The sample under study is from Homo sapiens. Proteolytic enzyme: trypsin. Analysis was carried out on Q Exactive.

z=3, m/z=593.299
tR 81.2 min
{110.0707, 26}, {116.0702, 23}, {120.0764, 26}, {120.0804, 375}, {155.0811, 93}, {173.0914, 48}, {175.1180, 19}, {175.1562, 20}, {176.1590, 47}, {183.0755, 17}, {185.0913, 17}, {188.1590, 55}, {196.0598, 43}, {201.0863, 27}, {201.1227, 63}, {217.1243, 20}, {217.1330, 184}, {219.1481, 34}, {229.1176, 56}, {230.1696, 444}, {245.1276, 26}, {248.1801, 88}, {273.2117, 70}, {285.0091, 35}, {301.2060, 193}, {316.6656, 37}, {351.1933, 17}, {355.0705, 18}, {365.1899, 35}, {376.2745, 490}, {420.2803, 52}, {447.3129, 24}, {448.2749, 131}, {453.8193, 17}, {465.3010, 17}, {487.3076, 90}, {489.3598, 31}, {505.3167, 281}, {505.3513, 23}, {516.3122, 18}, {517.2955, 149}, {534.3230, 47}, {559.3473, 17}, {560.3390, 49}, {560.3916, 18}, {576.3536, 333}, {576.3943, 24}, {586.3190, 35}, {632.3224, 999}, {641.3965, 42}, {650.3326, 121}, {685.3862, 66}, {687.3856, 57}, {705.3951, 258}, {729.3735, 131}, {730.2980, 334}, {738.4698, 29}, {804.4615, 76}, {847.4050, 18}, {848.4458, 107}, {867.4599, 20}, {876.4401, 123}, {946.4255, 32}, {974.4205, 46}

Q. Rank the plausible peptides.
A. (+229.16)-AFS(+79.97)DPFVEAEK(+229.16) (prob. 0.99)

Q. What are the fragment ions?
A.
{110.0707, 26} [?], {116.0702, 23} [?], {120.0764, 26} [?], {120.0804, 375} [Imm-F], {155.0811, 93} [?], {173.0914, 48} [internal-EA-CO], {175.1180, 19} [?], {175.1562, 20} [?], {176.1590, 47} [?], {183.0755, 17} [internal-EA-H2O], {185.0913, 17} [?], {188.1590, 55} [?], {196.0598, 43} [?], {201.0863, 27} [internal-EA], {201.1227, 63} [internal-VE-CO], {217.1243, 20} [?], {217.1330, 184} [internal-PF-CO], {219.1481, 34} [?], {229.1176, 56} [internal-VE], {230.1696, 444} [tag ion], {245.1276, 26} [internal-PF], {248.1801, 88} [?], {273.2117, 70} [a1], {285.0091, 35} [?], {301.2060, 193} [b1], {316.6656, 37} [?], {351.1933, 17} [?], {355.0705, 18} [?], {365.1899, 35} [?], {376.2745, 490} [y1], {420.2803, 52} [a2], {447.3129, 24} [?], {448.2749, 131} [b2], {453.8193, 17} [?], {465.3010, 17} [?], {487.3076, 90} [y2-H2O], {489.3598, 31} [?], {505.3167, 281} [y2], {505.3513, 23} [?], {516.3122, 18} [?], {517.2955, 149} [b3-H3PO4], {534.3230, 47} [?], {559.3473, 17} [?], {560.3390, 49} [?], {560.3916, 18} [?], {576.3536, 333} [y3], {576.3943, 24} [?], {586.3190, 35} [?], {632.3224, 999} [b4-H3PO4], {641.3965, 42} [?], {650.3326, 121} [?], {685.3862, 66} [?], {687.3856, 57} [y4-H2O], {705.3951, 258} [y4], {729.3735, 131} [b5-H3PO4], {730.2980, 334} [b4], {738.4698, 29} [?], {804.4615, 76} [y5], {847.4050, 18} [?], {848.4458, 107} [?], {867.4599, 20} [?], {876.4401, 123} [b6-H3PO4], {946.4255, 32} [a6], {974.4205, 46} [b6]

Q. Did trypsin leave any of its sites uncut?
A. No.

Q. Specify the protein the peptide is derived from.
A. Heat shock 70 kDa protein 4 (HSPA4, P34932), residues 74 to 84.

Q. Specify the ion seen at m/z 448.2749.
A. What appears at m/z 448.2749 is b2, namely the first 2 residues (AF), charge 1+.